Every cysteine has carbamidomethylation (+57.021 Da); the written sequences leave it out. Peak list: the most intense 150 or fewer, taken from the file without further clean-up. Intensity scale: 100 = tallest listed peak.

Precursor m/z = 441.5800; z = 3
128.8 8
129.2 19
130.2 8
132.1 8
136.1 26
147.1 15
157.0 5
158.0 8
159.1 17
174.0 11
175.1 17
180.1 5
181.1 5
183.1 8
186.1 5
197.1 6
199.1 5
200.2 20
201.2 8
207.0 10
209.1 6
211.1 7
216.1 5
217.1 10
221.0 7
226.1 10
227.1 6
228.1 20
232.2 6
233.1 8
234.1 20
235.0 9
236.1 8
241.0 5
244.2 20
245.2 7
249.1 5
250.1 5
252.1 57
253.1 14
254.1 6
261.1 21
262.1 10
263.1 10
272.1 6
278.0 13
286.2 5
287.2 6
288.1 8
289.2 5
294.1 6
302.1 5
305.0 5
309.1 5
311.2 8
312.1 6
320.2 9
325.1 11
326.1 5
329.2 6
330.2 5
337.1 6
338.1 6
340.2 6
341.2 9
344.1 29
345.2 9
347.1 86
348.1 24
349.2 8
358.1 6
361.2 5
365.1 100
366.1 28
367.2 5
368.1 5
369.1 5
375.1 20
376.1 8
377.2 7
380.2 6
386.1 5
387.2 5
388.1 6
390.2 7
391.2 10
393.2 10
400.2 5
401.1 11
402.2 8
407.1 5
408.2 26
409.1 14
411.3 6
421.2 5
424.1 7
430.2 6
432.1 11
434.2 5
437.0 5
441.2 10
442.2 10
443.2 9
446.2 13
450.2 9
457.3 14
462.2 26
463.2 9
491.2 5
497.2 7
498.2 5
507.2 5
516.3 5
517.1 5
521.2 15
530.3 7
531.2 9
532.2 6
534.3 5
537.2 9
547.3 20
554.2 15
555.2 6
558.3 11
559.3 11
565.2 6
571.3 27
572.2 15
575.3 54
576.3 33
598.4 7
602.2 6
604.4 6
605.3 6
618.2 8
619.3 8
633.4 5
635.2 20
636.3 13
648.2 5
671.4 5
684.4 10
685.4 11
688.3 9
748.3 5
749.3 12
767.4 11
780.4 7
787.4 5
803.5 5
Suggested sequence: HNLPLINIM[+15.9949]NK
Conf.: 99%
PTMs: oxidation on M9
Chemical formula: C58H99N17O16S
Calculated monoisotopic mass: 1321.7176 Da
Error: +0.4 ppm
Intensity explained: 30%
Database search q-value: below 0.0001
Protein's organism: Trichodesmium erythraeum
Precursor neutral mass: 1321.718 Da
Order not fixed by the main ion series: H1-N2
Assignments:
y1: 147.1
y2: 261.1
y3: 408.2
y4: 521.2
y5: 635.2
y6: 748.3
b2: 252.1
b3: 365.1
b4: 462.2
b5: 575.3
b6: 688.3
y2-NH3: 244.2
y3-NH3: 391.2
b3-H2O: 347.1
b3 isotope: 366.1
b4 isotope: 463.2

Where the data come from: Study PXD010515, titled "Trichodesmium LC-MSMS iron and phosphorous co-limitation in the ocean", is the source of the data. The sample comes from Trichodesmium erythraeum IMS101. Sample details: strain: IMS101. Enzyme: trypsin. Tandem mass spectra were obtained on Orbitrap Fusion. Low-resolution MS/MS; allow 0.5 m/z on fragment masses.